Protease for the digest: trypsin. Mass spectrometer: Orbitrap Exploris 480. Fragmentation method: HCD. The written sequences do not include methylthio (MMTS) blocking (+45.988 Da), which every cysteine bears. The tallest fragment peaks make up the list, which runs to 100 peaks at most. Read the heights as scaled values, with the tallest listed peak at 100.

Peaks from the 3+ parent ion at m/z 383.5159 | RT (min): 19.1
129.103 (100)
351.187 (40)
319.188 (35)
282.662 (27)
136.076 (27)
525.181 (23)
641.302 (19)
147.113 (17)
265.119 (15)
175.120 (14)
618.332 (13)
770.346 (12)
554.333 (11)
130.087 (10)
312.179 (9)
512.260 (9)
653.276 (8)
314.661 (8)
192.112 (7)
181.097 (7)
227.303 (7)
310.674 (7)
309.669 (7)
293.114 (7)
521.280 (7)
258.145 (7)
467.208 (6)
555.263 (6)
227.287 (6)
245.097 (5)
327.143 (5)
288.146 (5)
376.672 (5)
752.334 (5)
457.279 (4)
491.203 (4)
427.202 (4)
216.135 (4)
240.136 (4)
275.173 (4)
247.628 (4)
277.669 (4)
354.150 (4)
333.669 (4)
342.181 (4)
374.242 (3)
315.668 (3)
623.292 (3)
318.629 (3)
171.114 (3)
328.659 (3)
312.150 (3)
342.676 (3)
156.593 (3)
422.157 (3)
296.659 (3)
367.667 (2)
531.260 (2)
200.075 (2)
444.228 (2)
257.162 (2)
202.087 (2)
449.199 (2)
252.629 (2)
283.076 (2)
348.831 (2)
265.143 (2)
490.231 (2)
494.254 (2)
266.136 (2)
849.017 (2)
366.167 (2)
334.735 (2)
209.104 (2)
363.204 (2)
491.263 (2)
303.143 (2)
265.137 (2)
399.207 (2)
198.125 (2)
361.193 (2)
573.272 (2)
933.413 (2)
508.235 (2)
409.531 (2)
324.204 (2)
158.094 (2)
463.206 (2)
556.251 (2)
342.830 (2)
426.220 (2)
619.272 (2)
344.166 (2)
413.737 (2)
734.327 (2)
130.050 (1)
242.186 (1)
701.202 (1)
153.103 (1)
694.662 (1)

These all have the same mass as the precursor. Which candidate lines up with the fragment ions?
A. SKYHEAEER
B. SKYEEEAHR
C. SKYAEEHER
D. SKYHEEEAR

It's B: SKYEEEAHR. Tally of matched b and y ions: 7 for A, 11 for B, 6 for C and 7 for D.

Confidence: 0.99
Annotation:
136.08,Imm-Y
641.30,y5+
175.12,y1+
770.35,y6+
312.18,y2+
512.26,y4+
192.11,y3++
181.10,b3-H2O++
467.21,y7++
376.67,y6-H2O++
752.33,y6-H2O+
216.14,b2+
247.63,y4-H2O++
623.29,y5-H2O+
312.15,y5-H2O++
156.59,y2++
422.16,internal-YEE
531.26,y8++
490.23,b4-H2O+
494.25,y4-H2O+
198.13,b2-H2O+
361.19,b3-H2O+
933.41,y7+
158.09,y1-NH3+
619.27,b5-H2O+